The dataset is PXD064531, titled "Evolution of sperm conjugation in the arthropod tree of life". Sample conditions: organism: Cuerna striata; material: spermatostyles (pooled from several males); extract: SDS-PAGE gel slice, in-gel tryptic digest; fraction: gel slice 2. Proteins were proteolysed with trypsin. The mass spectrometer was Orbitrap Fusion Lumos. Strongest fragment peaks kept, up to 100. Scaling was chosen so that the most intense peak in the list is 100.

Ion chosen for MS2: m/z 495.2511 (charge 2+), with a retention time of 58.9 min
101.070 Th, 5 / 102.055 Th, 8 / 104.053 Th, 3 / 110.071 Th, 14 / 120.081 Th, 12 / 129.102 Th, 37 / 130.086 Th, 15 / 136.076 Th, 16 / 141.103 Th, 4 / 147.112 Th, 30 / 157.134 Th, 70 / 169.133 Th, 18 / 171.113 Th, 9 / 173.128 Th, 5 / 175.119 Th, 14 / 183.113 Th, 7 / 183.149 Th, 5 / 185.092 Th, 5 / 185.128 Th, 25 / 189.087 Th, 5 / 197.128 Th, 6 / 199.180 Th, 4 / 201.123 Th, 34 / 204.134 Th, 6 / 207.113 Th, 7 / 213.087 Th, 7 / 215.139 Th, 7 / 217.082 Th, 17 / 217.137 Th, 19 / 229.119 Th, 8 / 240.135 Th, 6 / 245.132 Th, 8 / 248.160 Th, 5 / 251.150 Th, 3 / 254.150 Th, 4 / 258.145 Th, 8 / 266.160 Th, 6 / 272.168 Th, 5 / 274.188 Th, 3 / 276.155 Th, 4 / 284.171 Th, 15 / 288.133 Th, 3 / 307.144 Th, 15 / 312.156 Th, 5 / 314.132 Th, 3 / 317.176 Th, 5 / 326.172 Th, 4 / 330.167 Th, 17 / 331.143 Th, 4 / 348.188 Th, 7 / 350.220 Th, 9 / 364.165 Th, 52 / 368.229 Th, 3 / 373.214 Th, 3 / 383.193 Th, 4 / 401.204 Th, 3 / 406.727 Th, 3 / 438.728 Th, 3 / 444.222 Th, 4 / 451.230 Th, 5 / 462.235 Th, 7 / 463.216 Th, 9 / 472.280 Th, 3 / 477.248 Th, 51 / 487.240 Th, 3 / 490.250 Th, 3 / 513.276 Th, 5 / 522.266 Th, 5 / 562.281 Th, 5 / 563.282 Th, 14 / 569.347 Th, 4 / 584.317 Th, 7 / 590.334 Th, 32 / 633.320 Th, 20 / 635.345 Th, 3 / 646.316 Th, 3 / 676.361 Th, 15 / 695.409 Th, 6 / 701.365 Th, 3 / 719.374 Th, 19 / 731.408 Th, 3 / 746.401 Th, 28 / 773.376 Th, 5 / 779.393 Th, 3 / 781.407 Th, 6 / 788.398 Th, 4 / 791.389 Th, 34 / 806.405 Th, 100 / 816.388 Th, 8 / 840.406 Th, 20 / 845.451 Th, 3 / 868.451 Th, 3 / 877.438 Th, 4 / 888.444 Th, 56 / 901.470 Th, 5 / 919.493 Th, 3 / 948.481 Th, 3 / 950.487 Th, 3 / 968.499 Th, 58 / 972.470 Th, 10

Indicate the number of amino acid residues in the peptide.
8 amino acid residues.

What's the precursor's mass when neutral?
Applying (m/z − 1.00728) × 2 yields 988.488 Da.

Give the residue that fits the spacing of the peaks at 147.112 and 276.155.
The difference is 129.043, which corresponds to glutamate (E), residue mass 129.043.

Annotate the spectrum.
y1 147.112; y2 276.155; y3 462.235; y4 563.282; y5 676.361; y6 791.389; y7 888.444; b3 314.132; y1-H2O 129.102; y1-NH3 130.086; y2-H2O 258.145; y3-H2O 444.222; y5-NH3 2+ 330.167; y6-H2O 773.376; a2 171.113; imm(E) 102.055

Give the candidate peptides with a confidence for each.
1. TPDLTWEK | almost certain

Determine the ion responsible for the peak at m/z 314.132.
m/z 314.132 is labelled b3, which refers to the first 3 residues (TPD), charge 1+.

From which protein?
Adenosylhomocysteinase (g.30579, A0A1B6EU97, Cuerna arida), residues 411 to 418.

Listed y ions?
y1, y2, y3, y4, y5, y6 and y7.

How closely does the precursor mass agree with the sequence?
theoretical_mz=495.2506; error=+1.1 ppm.